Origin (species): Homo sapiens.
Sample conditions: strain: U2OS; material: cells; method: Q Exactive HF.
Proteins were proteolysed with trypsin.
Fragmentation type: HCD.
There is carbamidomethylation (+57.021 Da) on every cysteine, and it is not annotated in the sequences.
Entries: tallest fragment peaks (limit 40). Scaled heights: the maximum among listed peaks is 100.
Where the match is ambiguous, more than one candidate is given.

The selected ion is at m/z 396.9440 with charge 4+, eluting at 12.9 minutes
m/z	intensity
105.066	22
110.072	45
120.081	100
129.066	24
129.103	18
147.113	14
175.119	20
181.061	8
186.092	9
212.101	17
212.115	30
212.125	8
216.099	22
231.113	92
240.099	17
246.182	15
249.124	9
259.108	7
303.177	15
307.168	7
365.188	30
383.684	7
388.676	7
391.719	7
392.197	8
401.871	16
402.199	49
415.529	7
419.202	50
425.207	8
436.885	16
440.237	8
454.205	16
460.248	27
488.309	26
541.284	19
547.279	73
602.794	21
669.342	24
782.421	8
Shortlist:
#1 EFSQSSHLQTHQR - 99%
Chemical formula: C66H101N23O23 | Error: +1.8 ppm | Backbone bonds with an ion: 9 of 12 | Observed mass: 1583.747 Da | Residues the ladder does not order: E1-F2, S3-Q4
Peak annotations:
105.066	22	n/a
110.072	45	imm H
120.081	100	imm F
129.066	24	n/a
129.103	18	n/a
147.113	14	n/a
175.119	20	y1
181.061	8	n/a
186.092	9	n/a
212.101	17	n/a
212.115	30	n/a
212.125	8	n/a
216.099	22	internal SQ
231.113	92	n/a
240.099	17	n/a
246.182	15	n/a
249.124	9	a2
259.108	7	b2-H2O
303.177	15	y2
307.168	7	y7^3
365.188	30	y9^3
383.684	7	n/a
388.676	7	n/a
391.719	7	y6^2
392.197	8	n/a
401.871	16	n/a
402.199	49	n/a
415.529	7	n/a
419.202	50	n/a
425.207	8	n/a
436.885	16	y11^3
440.237	8	y3
454.205	16	n/a
460.248	27	y7^2
488.309	26	n/a
541.284	19	y4
547.279	73	y9^2
602.794	21	y10-NH3^2
669.342	24	y5
782.421	8	y6